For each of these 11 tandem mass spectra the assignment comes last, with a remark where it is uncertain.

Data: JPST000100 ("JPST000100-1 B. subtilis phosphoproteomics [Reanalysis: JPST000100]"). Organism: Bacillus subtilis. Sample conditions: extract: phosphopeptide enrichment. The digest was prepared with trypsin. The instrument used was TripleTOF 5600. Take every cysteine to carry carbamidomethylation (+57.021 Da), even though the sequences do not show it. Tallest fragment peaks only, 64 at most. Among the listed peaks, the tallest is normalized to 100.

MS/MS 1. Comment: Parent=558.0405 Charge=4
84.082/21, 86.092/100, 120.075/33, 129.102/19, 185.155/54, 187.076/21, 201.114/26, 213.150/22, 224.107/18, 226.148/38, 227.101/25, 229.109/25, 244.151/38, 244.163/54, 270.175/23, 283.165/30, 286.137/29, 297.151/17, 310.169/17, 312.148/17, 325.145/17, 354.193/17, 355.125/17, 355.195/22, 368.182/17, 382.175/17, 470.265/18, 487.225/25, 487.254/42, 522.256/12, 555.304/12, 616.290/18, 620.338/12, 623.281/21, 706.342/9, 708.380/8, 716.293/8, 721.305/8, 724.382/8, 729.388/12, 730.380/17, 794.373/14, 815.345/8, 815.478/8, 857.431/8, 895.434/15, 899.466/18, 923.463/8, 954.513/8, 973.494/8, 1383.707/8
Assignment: VIGIDLGTTNSCVAVLEGGEPK
Posterior probability: 60%
Close rivals: nothing close
Assigned peaks:
84.082/21 (imm K-NH3), 86.092/100 (n/a), 120.075/33 (n/a), 129.102/19 (y1-H2O), 185.155/54 (n/a), 187.076/21 (n/a), 201.114/26 (n/a), 213.150/22 (n/a), 224.107/18 (n/a), 226.148/38 (n/a), 227.101/25 (n/a), 229.109/25 (n/a), 244.151/38 (n/a), 244.163/54 (y2), 270.175/23 (b3), 283.165/30 (n/a), 286.137/29 (n/a), 297.151/17 (n/a), 310.169/17 (n/a), 312.148/17 (n/a), 325.145/17 (n/a), 354.193/17 (n/a), 355.125/17 (n/a), 355.195/22 (y3-H2O), 368.182/17 (n/a), 382.175/17 (n/a), 470.265/18 (n/a), 487.225/25 (n/a), 487.254/42 (y5), 522.256/12 (n/a), 555.304/12 (n/a), 616.290/18 (y6), 620.338/12 (n/a), 623.281/21 (n/a), 706.342/9 (n/a), 708.380/8 (n/a), 716.293/8 (n/a), 721.305/8 (n/a), 724.382/8 (n/a), 729.388/12 (y7), 730.380/17 (n/a), 794.373/14 (n/a), 815.345/8 (n/a), 815.478/8 (n/a), 857.431/8 (y17-H2O++), 895.434/15 (n/a), 899.466/18 (y9), 923.463/8 (n/a), 954.513/8 (n/a), 973.494/8 (n/a), 1383.707/8 (b14-H2O)

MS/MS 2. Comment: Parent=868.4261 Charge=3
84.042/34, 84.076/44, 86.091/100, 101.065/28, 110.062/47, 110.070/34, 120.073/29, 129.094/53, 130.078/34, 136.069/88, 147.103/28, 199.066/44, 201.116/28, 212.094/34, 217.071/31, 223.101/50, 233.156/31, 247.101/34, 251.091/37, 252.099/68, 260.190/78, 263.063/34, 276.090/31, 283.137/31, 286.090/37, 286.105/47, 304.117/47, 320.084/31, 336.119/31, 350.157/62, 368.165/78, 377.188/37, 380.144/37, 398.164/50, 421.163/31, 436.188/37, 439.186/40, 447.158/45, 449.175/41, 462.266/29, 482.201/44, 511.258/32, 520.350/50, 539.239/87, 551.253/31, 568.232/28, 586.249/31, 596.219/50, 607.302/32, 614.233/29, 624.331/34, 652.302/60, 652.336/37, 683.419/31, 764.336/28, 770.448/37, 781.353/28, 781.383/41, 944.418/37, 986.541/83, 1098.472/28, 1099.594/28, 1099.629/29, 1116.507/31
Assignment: MVHNGIEYGDM(ox)QLISESYFILK
Posterior probability: 90%
Close rivals: nothing close
Modifications: oxidation on M11
Precursor mass error: +4.5 ppm
Assigned peaks:
84.042/34 (n/a), 84.076/44 (n/a), 86.091/100 (n/a), 101.065/28 (n/a), 110.062/47 (n/a), 110.070/34 (imm H), 120.073/29 (n/a), 129.094/53 (n/a), 130.078/34 (n/a), 136.069/88 (n/a), 147.103/28 (n/a), 199.066/44 (n/a), 201.116/28 (n/a), 212.094/34 (n/a), 217.071/31 (n/a), 223.101/50 (n/a), 233.156/31 (n/a), 247.101/34 (n/a), 251.091/37 (n/a), 252.099/68 (n/a), 260.190/78 (n/a), 263.063/34 (n/a), 276.090/31 (n/a), 283.137/31 (n/a), 286.090/37 (n/a), 286.105/47 (n/a), 304.117/47 (n/a), 320.084/31 (n/a), 336.119/31 (n/a), 350.157/62 (n/a), 368.165/78 (n/a), 377.188/37 (n/a), 380.144/37 (n/a), 398.164/50 (n/a), 421.163/31 (n/a), 436.188/37 (n/a), 439.186/40 (n/a), 447.158/45 (n/a), 449.175/41 (n/a), 462.266/29 (n/a), 482.201/44 (n/a), 511.258/32 (n/a), 520.350/50 (y4), 539.239/87 (b5), 551.253/31 (n/a), 568.232/28 (n/a), 586.249/31 (n/a), 596.219/50 (n/a), 607.302/32 (n/a), 614.233/29 (n/a), 624.331/34 (a6), 652.302/60 (n/a), 652.336/37 (b6), 683.419/31 (y5), 764.336/28 (b7-NH3), 770.448/37 (y6), 781.353/28 (b7), 781.383/41 (n/a), 944.418/37 (b8), 986.541/83 (n/a), 1098.472/28 (b10-H2O), 1099.594/28 (y9), 1099.629/29 (n/a), 1116.507/31 (n/a)

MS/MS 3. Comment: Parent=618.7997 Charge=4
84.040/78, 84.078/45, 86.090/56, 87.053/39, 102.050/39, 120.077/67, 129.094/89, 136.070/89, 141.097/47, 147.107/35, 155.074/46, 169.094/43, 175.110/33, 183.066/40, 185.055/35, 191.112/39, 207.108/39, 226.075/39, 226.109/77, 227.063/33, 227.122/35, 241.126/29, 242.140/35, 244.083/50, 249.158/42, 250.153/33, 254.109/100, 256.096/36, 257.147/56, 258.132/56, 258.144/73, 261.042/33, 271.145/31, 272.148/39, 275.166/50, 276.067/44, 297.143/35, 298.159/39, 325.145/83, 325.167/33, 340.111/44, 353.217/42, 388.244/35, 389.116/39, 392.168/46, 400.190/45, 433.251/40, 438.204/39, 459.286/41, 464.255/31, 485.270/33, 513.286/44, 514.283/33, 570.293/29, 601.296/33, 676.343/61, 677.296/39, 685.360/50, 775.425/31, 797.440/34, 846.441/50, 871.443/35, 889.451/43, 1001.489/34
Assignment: (pyro)-QAAAYIRNEVANEENNQDALQK
Posterior probability: 90%
Close rivals: nothing close
Modifications: cyclisation to pyroglutamate on the N-terminus
Precursor mass error: +0.8 ppm
Assigned peaks:
84.040/78 (n/a), 84.078/45 (imm K-NH3), 86.090/56 (n/a), 87.053/39 (imm N), 102.050/39 (n/a), 120.077/67 (n/a), 129.094/89 (n/a), 136.070/89 (n/a), 141.097/47 (n/a), 147.107/35 (n/a), 155.074/46 (n/a), 169.094/43 (n/a), 175.110/33 (n/a), 183.066/40 (n/a), 185.055/35 (n/a), 191.112/39 (n/a), 207.108/39 (n/a), 226.075/39 (n/a), 226.109/77 (n/a), 227.063/33 (n/a), 227.122/35 (n/a), 241.126/29 (n/a), 242.140/35 (n/a), 244.083/50 (n/a), 249.158/42 (n/a), 250.153/33 (n/a), 254.109/100 (b3), 256.096/36 (n/a), 257.147/56 (n/a), 258.132/56 (n/a), 258.144/73 (y2-NH3), 261.042/33 (n/a), 271.145/31 (n/a), 272.148/39 (n/a), 275.166/50 (y2), 276.067/44 (n/a), 297.143/35 (n/a), 298.159/39 (n/a), 325.145/83 (b4), 325.167/33 (n/a), 340.111/44 (n/a), 353.217/42 (n/a), 388.244/35 (y3), 389.116/39 (n/a), 392.168/46 (n/a), 400.190/45 (y7-NH3++), 433.251/40 (n/a), 438.204/39 (n/a), 459.286/41 (y4), 464.255/31 (n/a), 485.270/33 (n/a), 513.286/44 (n/a), 514.283/33 (n/a), 570.293/29 (n/a), 601.296/33 (b6), 676.343/61 (n/a), 677.296/39 (n/a), 685.360/50 (n/a), 775.425/31 (n/a), 797.440/34 (n/a), 846.441/50 (n/a), 871.443/35 (b8), 889.451/43 (n/a), 1001.489/34 (n/a)

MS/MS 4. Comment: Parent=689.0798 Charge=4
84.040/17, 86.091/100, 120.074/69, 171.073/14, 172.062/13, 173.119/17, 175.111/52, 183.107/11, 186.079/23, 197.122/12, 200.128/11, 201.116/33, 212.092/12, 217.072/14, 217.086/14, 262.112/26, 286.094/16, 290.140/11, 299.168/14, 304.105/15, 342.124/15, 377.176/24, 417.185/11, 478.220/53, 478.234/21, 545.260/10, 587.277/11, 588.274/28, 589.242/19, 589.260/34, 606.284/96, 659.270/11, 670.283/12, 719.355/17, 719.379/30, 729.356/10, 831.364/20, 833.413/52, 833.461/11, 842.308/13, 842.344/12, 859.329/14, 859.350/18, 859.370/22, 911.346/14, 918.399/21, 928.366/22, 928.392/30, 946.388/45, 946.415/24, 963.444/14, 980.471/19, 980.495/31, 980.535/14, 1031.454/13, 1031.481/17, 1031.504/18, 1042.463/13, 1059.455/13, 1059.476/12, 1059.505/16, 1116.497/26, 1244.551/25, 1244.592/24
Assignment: NGSEDRAESIGQLSTDIFNIQTSDR
Posterior probability: 99%
Close rivals: nothing close
Modifications: none
Precursor mass error: +0.0 ppm
Assigned peaks:
84.040/17 (n/a), 86.091/100 (n/a), 120.074/69 (n/a), 171.073/14 (n/a), 172.062/13 (n/a), 173.119/17 (n/a), 175.111/52 (n/a), 183.107/11 (n/a), 186.079/23 (n/a), 197.122/12 (n/a), 200.128/11 (n/a), 201.116/33 (n/a), 212.092/12 (n/a), 217.072/14 (n/a), 217.086/14 (n/a), 262.112/26 (n/a), 286.094/16 (n/a), 290.140/11 (n/a), 299.168/14 (n/a), 304.105/15 (n/a), 342.124/15 (n/a), 377.176/24 (y3), 417.185/11 (n/a), 478.220/53 (y4), 478.234/21 (n/a), 545.260/10 (n/a), 587.277/11 (n/a), 588.274/28 (y5-H2O), 589.242/19 (n/a), 589.260/34 (y5-NH3), 606.284/96 (y5), 659.270/11 (b6), 670.283/12 (n/a), 719.355/17 (n/a), 719.379/30 (y6), 729.356/10 (n/a), 831.364/20 (a8), 833.413/52 (y7), 833.461/11 (n/a), 842.308/13 (n/a), 842.344/12 (b8-NH3), 859.329/14 (n/a), 859.350/18 (b8), 859.370/22 (n/a), 911.346/14 (n/a), 918.399/21 (n/a), 928.366/22 (b9-H2O), 928.392/30 (n/a), 946.388/45 (b9), 946.415/24 (n/a), 963.444/14 (y8-NH3), 980.471/19 (y8), 980.495/31 (n/a), 980.535/14 (n/a), 1031.454/13 (n/a), 1031.481/17 (a10), 1031.504/18 (n/a), 1042.463/13 (b10-NH3), 1059.455/13 (n/a), 1059.476/12 (b10), 1059.505/16 (n/a), 1116.497/26 (b11), 1244.551/25 (b12), 1244.592/24 (n/a)

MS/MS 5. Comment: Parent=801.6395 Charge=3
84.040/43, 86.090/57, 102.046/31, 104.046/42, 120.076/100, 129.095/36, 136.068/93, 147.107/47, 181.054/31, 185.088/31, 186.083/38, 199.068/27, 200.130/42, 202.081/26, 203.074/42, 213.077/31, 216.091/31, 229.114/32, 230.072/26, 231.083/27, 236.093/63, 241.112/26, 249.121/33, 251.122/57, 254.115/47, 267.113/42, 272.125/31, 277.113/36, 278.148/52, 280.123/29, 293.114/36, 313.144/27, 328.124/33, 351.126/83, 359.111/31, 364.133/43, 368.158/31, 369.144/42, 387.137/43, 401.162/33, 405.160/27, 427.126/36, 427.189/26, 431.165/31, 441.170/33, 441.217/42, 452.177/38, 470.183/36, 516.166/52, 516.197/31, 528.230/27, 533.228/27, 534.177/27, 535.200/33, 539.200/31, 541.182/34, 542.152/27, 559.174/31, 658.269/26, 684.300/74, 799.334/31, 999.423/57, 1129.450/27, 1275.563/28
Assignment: ETSSM(ox)FVTMFES(ph)MDNEYMK
Posterior probability: 50%
Close rivals: ETSSMFVTMFES(ph)M(ox)DNEYMK (20%); ETSSMFVTM(ox)FES(ph)MDNEYMK (15%)
Assigned peaks for the leading candidate:
84.040/43 (n/a), 86.090/57 (n/a), 102.046/31 (n/a), 104.046/42 (n/a), 120.076/100 (n/a), 129.095/36 (n/a), 136.068/93 (n/a), 147.107/47 (n/a), 181.054/31 (n/a), 185.088/31 (n/a), 186.083/38 (n/a), 199.068/27 (n/a), 200.130/42 (n/a), 202.081/26 (n/a), 203.074/42 (n/a), 213.077/31 (n/a), 216.091/31 (n/a), 229.114/32 (n/a), 230.072/26 (n/a), 231.083/27 (n/a), 236.093/63 (n/a), 241.112/26 (n/a), 249.121/33 (n/a), 251.122/57 (n/a), 254.115/47 (n/a), 267.113/42 (n/a), 272.125/31 (n/a), 277.113/36 (n/a), 278.148/52 (y2), 280.123/29 (n/a), 293.114/36 (n/a), 313.144/27 (n/a), 328.124/33 (n/a), 351.126/83 (n/a), 359.111/31 (n/a), 364.133/43 (n/a), 368.158/31 (n/a), 369.144/42 (n/a), 387.137/43 (n/a), 401.162/33 (n/a), 405.160/27 (b4), 427.126/36 (n/a), 427.189/26 (n/a), 431.165/31 (n/a), 441.170/33 (n/a), 441.217/42 (y3), 452.177/38 (n/a), 470.183/36 (n/a), 516.166/52 (n/a), 516.197/31 (n/a), 528.230/27 (n/a), 533.228/27 (n/a), 534.177/27 (b5-H2O), 535.200/33 (n/a), 539.200/31 (n/a), 541.182/34 (n/a), 542.152/27 (n/a), 559.174/31 (n/a), 658.269/26 (n/a), 684.300/74 (y5), 799.334/31 (y6), 999.423/57 (n/a), 1129.450/27 (n/a), 1275.563/28 (n/a)

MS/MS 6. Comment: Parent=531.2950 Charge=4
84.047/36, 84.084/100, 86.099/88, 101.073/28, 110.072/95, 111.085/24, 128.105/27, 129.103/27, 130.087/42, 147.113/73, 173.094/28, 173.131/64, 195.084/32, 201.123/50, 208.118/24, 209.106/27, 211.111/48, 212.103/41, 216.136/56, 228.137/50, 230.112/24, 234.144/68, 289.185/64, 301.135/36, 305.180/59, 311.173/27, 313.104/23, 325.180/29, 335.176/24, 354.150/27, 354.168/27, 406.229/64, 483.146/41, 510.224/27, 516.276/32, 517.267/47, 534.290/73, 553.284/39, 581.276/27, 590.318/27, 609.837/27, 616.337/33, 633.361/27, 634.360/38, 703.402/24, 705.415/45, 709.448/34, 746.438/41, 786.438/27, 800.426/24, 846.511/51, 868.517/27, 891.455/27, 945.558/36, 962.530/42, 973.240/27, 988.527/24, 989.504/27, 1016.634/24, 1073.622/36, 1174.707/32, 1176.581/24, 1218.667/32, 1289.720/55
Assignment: VTADSGIHARPATVLVQTASK
Posterior probability: 90%
Close rivals: nothing close
Modifications: none
Precursor mass error: -1.6 ppm
Assigned peaks:
84.047/36 (n/a), 84.084/100 (n/a), 86.099/88 (n/a), 101.073/28 (n/a), 110.072/95 (imm H), 111.085/24 (n/a), 128.105/27 (n/a), 129.103/27 (y1-H2O), 130.087/42 (y1-NH3), 147.113/73 (y1), 173.094/28 (n/a), 173.131/64 (a2), 195.084/32 (n/a), 201.123/50 (b2), 208.118/24 (n/a), 209.106/27 (n/a), 211.111/48 (n/a), 212.103/41 (n/a), 216.136/56 (y2-H2O), 228.137/50 (n/a), 230.112/24 (n/a), 234.144/68 (y2), 289.185/64 (n/a), 301.135/36 (n/a), 305.180/59 (y3), 311.173/27 (n/a), 313.104/23 (n/a), 325.180/29 (n/a), 335.176/24 (n/a), 354.150/27 (n/a), 354.168/27 (n/a), 406.229/64 (y4), 483.146/41 (n/a), 510.224/27 (n/a), 516.276/32 (y5-H2O), 517.267/47 (y5-NH3), 534.290/73 (y5), 553.284/39 (b11++), 581.276/27 (n/a), 590.318/27 (n/a), 609.837/27 (n/a), 616.337/33 (y6-NH3), 633.361/27 (y6), 634.360/38 (n/a), 703.402/24 (n/a), 705.415/45 (n/a), 709.448/34 (n/a), 746.438/41 (y7), 786.438/27 (b16-NH3++), 800.426/24 (n/a), 846.511/51 (n/a), 868.517/27 (n/a), 891.455/27 (n/a), 945.558/36 (n/a), 962.530/42 (n/a), 973.240/27 (n/a), 988.527/24 (b20++), 989.504/27 (n/a), 1016.634/24 (n/a), 1073.622/36 (n/a), 1174.707/32 (n/a), 1176.581/24 (n/a), 1218.667/32 (n/a), 1289.720/55 (n/a)

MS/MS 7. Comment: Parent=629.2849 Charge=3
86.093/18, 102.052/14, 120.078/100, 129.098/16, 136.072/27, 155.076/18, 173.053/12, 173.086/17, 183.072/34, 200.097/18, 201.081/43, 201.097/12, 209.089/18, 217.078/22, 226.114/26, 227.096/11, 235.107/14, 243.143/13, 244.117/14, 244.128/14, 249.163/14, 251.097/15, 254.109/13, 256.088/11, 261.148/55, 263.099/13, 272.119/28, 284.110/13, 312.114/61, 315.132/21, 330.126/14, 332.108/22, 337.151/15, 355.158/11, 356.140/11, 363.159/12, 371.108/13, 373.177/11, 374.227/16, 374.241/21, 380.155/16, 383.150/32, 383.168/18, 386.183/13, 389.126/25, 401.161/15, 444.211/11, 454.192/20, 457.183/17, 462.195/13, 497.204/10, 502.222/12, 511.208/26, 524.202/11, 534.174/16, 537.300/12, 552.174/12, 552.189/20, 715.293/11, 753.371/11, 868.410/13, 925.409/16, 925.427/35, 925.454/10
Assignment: EAEAAGADFVGDTDYINK
Posterior probability: 90%
Close rivals: nothing close
Modifications: none
Precursor mass error: -2.6 ppm
Assigned peaks:
86.093/18 (imm L/I), 102.052/14 (n/a), 120.078/100 (imm F), 129.098/16 (n/a), 136.072/27 (n/a), 155.076/18 (n/a), 173.053/12 (n/a), 173.086/17 (n/a), 183.072/34 (n/a), 200.097/18 (n/a), 201.081/43 (n/a), 201.097/12 (n/a), 209.089/18 (n/a), 217.078/22 (n/a), 226.114/26 (n/a), 227.096/11 (n/a), 235.107/14 (n/a), 243.143/13 (y2-H2O), 244.117/14 (n/a), 244.128/14 (y2-NH3), 249.163/14 (n/a), 251.097/15 (n/a), 254.109/13 (n/a), 256.088/11 (n/a), 261.148/55 (n/a), 263.099/13 (n/a), 272.119/28 (n/a), 284.110/13 (n/a), 312.114/61 (b3-H2O), 315.132/21 (internal AGAD), 330.126/14 (b3), 332.108/22 (internal DTD), 337.151/15 (n/a), 355.158/11 (n/a), 356.140/11 (n/a), 363.159/12 (n/a), 371.108/13 (n/a), 373.177/11 (n/a), 374.227/16 (n/a), 374.241/21 (y3), 380.155/16 (n/a), 383.150/32 (b4-H2O), 383.168/18 (n/a), 386.183/13 (n/a), 389.126/25 (n/a), 401.161/15 (b4), 444.211/11 (n/a), 454.192/20 (b5-H2O), 457.183/17 (n/a), 462.195/13 (n/a), 497.204/10 (n/a), 502.222/12 (n/a), 511.208/26 (b6-H2O), 524.202/11 (n/a), 534.174/16 (n/a), 537.300/12 (y4), 552.174/12 (n/a), 552.189/20 (n/a), 715.293/11 (b8), 753.371/11 (y6), 868.410/13 (y7), 925.409/16 (n/a), 925.427/35 (y8), 925.454/10 (n/a)

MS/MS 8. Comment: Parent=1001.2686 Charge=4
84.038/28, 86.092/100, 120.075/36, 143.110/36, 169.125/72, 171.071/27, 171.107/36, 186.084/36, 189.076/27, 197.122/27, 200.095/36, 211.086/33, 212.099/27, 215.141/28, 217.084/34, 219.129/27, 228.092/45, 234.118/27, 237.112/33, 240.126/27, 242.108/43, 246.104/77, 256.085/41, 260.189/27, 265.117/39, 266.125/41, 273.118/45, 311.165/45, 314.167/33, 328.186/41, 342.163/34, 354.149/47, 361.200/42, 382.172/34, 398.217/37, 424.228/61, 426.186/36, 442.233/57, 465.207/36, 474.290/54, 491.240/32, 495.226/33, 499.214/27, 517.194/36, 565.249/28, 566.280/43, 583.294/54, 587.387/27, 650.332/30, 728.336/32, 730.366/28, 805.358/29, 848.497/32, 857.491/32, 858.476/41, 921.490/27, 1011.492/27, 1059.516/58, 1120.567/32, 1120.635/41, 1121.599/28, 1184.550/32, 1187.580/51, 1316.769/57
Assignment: SGTLTYEAVHQLSEAGVGQSTAVGIGGDPVNGTNFIDVLK
Posterior probability: 60%
Close rivals: nothing close
Assigned peaks:
84.038/28 (n/a), 86.092/100 (n/a), 120.075/36 (n/a), 143.110/36 (n/a), 169.125/72 (n/a), 171.071/27 (n/a), 171.107/36 (n/a), 186.084/36 (n/a), 189.076/27 (n/a), 197.122/27 (n/a), 200.095/36 (n/a), 211.086/33 (n/a), 212.099/27 (n/a), 215.141/28 (n/a), 217.084/34 (n/a), 219.129/27 (n/a), 228.092/45 (n/a), 234.118/27 (n/a), 237.112/33 (n/a), 240.126/27 (n/a), 242.108/43 (n/a), 246.104/77 (b3), 256.085/41 (n/a), 260.189/27 (n/a), 265.117/39 (n/a), 266.125/41 (n/a), 273.118/45 (n/a), 311.165/45 (n/a), 314.167/33 (n/a), 328.186/41 (n/a), 342.163/34 (n/a), 354.149/47 (n/a), 361.200/42 (n/a), 382.172/34 (n/a), 398.217/37 (n/a), 424.228/61 (n/a), 426.186/36 (n/a), 442.233/57 (b5-H2O), 465.207/36 (n/a), 474.290/54 (y4), 491.240/32 (n/a), 495.226/33 (n/a), 499.214/27 (n/a), 517.194/36 (n/a), 565.249/28 (n/a), 566.280/43 (n/a), 583.294/54 (n/a), 587.387/27 (y5), 650.332/30 (n/a), 728.336/32 (n/a), 730.366/28 (n/a), 805.358/29 (b8-H2O), 848.497/32 (y7), 857.491/32 (n/a), 858.476/41 (n/a), 921.490/27 (n/a), 1011.492/27 (n/a), 1059.516/58 (b10), 1120.567/32 (n/a), 1120.635/41 (n/a), 1121.599/28 (y23-NH3++), 1184.550/32 (n/a), 1187.580/51 (b11), 1316.769/57 (n/a)

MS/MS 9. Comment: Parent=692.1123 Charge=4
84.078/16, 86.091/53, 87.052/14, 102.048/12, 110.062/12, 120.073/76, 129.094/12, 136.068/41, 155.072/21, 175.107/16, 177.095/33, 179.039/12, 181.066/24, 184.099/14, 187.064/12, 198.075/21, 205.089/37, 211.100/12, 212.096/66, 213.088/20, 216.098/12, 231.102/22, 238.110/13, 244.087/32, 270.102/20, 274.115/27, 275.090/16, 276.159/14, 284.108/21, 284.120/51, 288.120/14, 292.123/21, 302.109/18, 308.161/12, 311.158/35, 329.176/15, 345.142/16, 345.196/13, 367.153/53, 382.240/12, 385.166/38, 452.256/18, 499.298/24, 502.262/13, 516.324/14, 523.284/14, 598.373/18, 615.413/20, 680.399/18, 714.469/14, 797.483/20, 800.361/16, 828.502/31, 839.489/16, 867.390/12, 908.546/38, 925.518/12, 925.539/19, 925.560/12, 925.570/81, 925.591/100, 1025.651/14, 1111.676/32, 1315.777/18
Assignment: FGASAPGETIINEYGFSVPNVVNRVK
Posterior probability: 60%
Close rivals: nothing close
Assigned peaks:
84.078/16 (n/a), 86.091/53 (n/a), 87.052/14 (n/a), 102.048/12 (n/a), 110.062/12 (n/a), 120.073/76 (n/a), 129.094/12 (n/a), 136.068/41 (n/a), 155.072/21 (n/a), 175.107/16 (n/a), 177.095/33 (n/a), 179.039/12 (n/a), 181.066/24 (n/a), 184.099/14 (n/a), 187.064/12 (n/a), 198.075/21 (n/a), 205.089/37 (n/a), 211.100/12 (n/a), 212.096/66 (n/a), 213.088/20 (n/a), 216.098/12 (n/a), 231.102/22 (n/a), 238.110/13 (n/a), 244.087/32 (n/a), 270.102/20 (n/a), 274.115/27 (n/a), 275.090/16 (n/a), 276.159/14 (n/a), 284.108/21 (n/a), 284.120/51 (n/a), 288.120/14 (n/a), 292.123/21 (n/a), 302.109/18 (n/a), 308.161/12 (n/a), 311.158/35 (n/a), 329.176/15 (n/a), 345.142/16 (n/a), 345.196/13 (n/a), 367.153/53 (n/a), 382.240/12 (n/a), 385.166/38 (n/a), 452.256/18 (n/a), 499.298/24 (y4-NH3), 502.262/13 (n/a), 516.324/14 (y4), 523.284/14 (n/a), 598.373/18 (y5-NH3), 615.413/20 (n/a), 680.399/18 (n/a), 714.469/14 (y6), 797.483/20 (n/a), 800.361/16 (b9-H2O), 828.502/31 (y7), 839.489/16 (n/a), 867.390/12 (n/a), 908.546/38 (y8-NH3), 925.518/12 (n/a), 925.539/19 (n/a), 925.560/12 (y8), 925.570/81 (n/a), 925.591/100 (n/a), 1025.651/14 (n/a), 1111.676/32 (y10), 1315.777/18 (n/a)

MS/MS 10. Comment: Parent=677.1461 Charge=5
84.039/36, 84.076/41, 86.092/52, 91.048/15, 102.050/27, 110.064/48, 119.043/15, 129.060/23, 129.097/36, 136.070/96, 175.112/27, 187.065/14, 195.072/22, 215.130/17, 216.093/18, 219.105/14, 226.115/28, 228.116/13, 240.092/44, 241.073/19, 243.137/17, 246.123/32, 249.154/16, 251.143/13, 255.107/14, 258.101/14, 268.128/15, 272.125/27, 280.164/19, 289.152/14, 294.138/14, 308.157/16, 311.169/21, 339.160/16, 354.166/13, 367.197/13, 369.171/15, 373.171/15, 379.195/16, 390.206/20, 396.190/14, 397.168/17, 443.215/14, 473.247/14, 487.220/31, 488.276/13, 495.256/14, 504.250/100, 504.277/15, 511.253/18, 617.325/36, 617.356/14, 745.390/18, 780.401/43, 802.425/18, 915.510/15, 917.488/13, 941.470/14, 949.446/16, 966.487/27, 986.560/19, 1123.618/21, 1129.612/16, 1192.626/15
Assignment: EQVGVIHGIAHCIAFANKEELVGEYLNTNR
Posterior probability: 60%
Close rivals: nothing close
Assigned peaks:
84.039/36 (n/a), 84.076/41 (n/a), 86.092/52 (n/a), 91.048/15 (n/a), 102.050/27 (n/a), 110.064/48 (n/a), 119.043/15 (n/a), 129.060/23 (n/a), 129.097/36 (n/a), 136.070/96 (n/a), 175.112/27 (n/a), 187.065/14 (n/a), 195.072/22 (n/a), 215.130/17 (n/a), 216.093/18 (n/a), 219.105/14 (n/a), 226.115/28 (n/a), 228.116/13 (n/a), 240.092/44 (n/a), 241.073/19 (n/a), 243.137/17 (n/a), 246.123/32 (n/a), 249.154/16 (n/a), 251.143/13 (n/a), 255.107/14 (n/a), 258.101/14 (n/a), 268.128/15 (n/a), 272.125/27 (n/a), 280.164/19 (n/a), 289.152/14 (n/a), 294.138/14 (n/a), 308.157/16 (n/a), 311.169/21 (n/a), 339.160/16 (b3-H2O), 354.166/13 (n/a), 367.197/13 (n/a), 369.171/15 (n/a), 373.171/15 (n/a), 379.195/16 (n/a), 390.206/20 (y3), 396.190/14 (b4-H2O), 397.168/17 (b4-NH3), 443.215/14 (n/a), 473.247/14 (n/a), 487.220/31 (y4-NH3), 488.276/13 (n/a), 495.256/14 (b5-H2O), 504.250/100 (y4), 504.277/15 (n/a), 511.253/18 (n/a), 617.325/36 (y5), 617.356/14 (n/a), 745.390/18 (b7-H2O), 780.401/43 (y6), 802.425/18 (b8-H2O), 915.510/15 (b9-H2O), 917.488/13 (n/a), 941.470/14 (n/a), 949.446/16 (y8-NH3), 966.487/27 (n/a), 986.560/19 (b10-H2O), 1123.618/21 (b11-H2O), 1129.612/16 (n/a), 1192.626/15 (n/a)

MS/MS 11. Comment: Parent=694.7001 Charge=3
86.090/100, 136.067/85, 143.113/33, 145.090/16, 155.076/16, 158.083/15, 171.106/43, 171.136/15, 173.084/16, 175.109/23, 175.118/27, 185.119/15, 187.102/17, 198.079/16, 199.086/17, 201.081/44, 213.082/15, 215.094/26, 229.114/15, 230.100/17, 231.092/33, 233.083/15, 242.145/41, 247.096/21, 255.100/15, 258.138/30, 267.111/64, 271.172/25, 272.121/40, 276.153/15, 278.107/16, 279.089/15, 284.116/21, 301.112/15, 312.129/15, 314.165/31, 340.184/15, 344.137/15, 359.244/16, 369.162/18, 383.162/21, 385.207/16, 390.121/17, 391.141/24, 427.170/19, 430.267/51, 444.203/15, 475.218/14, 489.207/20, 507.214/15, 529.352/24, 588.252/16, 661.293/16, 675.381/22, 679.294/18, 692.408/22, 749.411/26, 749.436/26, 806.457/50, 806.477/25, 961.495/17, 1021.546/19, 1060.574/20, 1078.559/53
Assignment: ATEYDVVILGGGTGGYVAAIR
Posterior probability: 90%
Close rivals: nothing close
Modifications: none
Precursor mass error: -0.4 ppm
Assigned peaks:
86.090/100 (n/a), 136.067/85 (n/a), 143.113/33 (n/a), 145.090/16 (n/a), 155.076/16 (n/a), 158.083/15 (n/a), 171.106/43 (n/a), 171.136/15 (n/a), 173.084/16 (n/a), 175.109/23 (n/a), 175.118/27 (y1), 185.119/15 (n/a), 187.102/17 (n/a), 198.079/16 (n/a), 199.086/17 (n/a), 201.081/44 (n/a), 213.082/15 (n/a), 215.094/26 (n/a), 229.114/15 (n/a), 230.100/17 (n/a), 231.092/33 (n/a), 233.083/15 (n/a), 242.145/41 (n/a), 247.096/21 (n/a), 255.100/15 (n/a), 258.138/30 (n/a), 267.111/64 (n/a), 271.172/25 (y2-NH3), 272.121/40 (n/a), 276.153/15 (n/a), 278.107/16 (n/a), 279.089/15 (n/a), 284.116/21 (n/a), 301.112/15 (n/a), 312.129/15 (n/a), 314.165/31 (n/a), 340.184/15 (n/a), 344.137/15 (n/a), 359.244/16 (y3), 369.162/18 (n/a), 383.162/21 (n/a), 385.207/16 (n/a), 390.121/17 (n/a), 391.141/24 (n/a), 427.170/19 (n/a), 430.267/51 (n/a), 444.203/15 (n/a), 475.218/14 (n/a), 489.207/20 (n/a), 507.214/15 (internal EYDV), 529.352/24 (y5), 588.252/16 (n/a), 661.293/16 (b6-H2O), 675.381/22 (y6-NH3), 679.294/18 (b6), 692.408/22 (y6), 749.411/26 (n/a), 749.436/26 (y7), 806.457/50 (y8), 806.477/25 (n/a), 961.495/17 (n/a), 1021.546/19 (y11), 1060.574/20 (y12-H2O), 1078.559/53 (y12)